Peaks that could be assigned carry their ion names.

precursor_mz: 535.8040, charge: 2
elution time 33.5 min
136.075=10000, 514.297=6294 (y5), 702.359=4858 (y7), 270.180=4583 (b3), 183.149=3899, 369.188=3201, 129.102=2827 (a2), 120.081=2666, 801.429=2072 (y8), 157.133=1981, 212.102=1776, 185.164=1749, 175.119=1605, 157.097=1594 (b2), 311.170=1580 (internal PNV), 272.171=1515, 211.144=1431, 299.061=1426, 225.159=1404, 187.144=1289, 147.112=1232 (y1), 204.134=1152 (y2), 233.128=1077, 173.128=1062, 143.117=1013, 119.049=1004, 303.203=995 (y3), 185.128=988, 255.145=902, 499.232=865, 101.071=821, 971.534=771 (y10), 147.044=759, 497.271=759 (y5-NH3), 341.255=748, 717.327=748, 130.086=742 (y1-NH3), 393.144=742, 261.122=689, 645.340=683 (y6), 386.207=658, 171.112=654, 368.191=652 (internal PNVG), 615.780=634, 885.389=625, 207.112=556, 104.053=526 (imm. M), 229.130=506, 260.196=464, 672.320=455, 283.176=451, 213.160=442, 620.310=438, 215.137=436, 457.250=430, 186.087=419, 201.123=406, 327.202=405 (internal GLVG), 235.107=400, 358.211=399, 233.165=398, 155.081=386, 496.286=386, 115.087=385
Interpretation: VGLVGMPNVGK
Confidence: 99%
Elemental formula: C47H83N13O13S
Calculated monoisotopic mass: 1069.5954 Da
Precursor error: -1.8 ppm
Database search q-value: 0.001
Order not fixed by the main ion series: P7-N8

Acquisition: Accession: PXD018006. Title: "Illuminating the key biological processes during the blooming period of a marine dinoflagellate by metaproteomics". The sample is from Prorocentrum donghaiense. The sample: material: cells (field phytoplankton); setting: coastal sea, dinoflagellate bloom area; extract: tryptic peptides, high-pH reversed-phase fraction. The sample was digested using trypsin. Measured on Q Exactive HF (HCD).